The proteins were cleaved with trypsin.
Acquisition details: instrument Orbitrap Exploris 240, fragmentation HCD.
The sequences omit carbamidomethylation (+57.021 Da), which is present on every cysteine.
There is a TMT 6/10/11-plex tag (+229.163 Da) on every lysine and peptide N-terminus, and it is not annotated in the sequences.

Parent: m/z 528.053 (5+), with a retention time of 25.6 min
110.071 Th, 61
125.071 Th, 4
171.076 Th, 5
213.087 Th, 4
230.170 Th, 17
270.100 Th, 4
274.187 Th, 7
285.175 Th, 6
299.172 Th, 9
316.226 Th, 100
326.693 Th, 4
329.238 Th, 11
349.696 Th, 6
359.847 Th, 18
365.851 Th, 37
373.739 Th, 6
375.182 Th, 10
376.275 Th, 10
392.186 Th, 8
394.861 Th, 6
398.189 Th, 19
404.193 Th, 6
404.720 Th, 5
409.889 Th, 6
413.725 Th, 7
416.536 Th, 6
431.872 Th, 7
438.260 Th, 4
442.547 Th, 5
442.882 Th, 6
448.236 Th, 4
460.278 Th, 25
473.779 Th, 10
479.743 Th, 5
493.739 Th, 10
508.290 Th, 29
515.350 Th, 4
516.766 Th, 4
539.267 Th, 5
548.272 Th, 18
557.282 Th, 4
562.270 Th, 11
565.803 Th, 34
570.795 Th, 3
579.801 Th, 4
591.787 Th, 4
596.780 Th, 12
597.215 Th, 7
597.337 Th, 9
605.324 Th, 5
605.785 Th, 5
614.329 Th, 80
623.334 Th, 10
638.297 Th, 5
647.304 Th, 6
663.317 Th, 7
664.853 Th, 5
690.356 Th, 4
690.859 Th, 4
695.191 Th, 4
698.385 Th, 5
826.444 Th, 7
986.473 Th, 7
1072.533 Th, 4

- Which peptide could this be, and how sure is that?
  * VMHTQCHSTPDS[+79.9663]AEDVRK	0.98

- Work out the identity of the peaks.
  376.28 y1 | 316.23 y3++ | 373.74 y4++ | 438.26 y5++ | 473.78 y6++ | 557.28 y7++ | 663.32 y9++ | 442.55 y9+++ | 329.24 b1 | 460.28 b2 | 597.34 b3 | 299.17 b3++ | 698.39 b4 | 349.70 b4++ | 826.44 b5 | 413.73 b5++ | 986.47 b6 | 493.74 b6++ | 562.27 b7++ | 375.18 b7+++ | 605.79 b8++ | 404.19 b8+++ | 515.35 y2-NH3 | 508.29 y7-H3PO4++ | 548.27 y7-H2O++ | 565.80 y8-H3PO4++ | 614.33 y9-H3PO4++ | 664.85 y10-H3PO4++ | 404.72 b5-H2O++ | 596.78 b8-H2O++ | 647.30 b9-H2O++ | 213.09 internal PD | 695.19 internal PDS[+79.9663]AED | 110.07 imm. H | 230.17 tag ion | 442.88 y9+++ isotope